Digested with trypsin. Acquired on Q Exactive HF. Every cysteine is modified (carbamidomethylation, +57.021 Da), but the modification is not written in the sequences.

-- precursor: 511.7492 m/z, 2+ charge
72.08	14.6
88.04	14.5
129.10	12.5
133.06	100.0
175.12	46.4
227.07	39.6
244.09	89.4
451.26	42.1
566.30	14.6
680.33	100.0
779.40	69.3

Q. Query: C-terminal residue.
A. Arginine, R.

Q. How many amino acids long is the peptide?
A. Length: 8 residues.

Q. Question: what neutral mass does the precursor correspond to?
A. Mass (neutral) 1021.484 Da, computed as (m/z − 1.00728) × 2.

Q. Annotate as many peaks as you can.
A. [(175.12, "y1"), (451.26, "y3"), (566.30, "y4"), (680.33, "y5"), (779.40, "y6"), (244.09, "b2"), (227.07, "b2-17"), (88.04, "a1"), (72.08, "Imm-V")]

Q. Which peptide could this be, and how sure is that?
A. DQVNDYLR
Assignment confidence: 0.99

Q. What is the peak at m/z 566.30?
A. It is y4 at m/z 566.30: the last 4 residues (DYLR), charge 1+.

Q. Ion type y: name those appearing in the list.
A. y1, y3, y4, y5 and y6.

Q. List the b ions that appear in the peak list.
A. b2.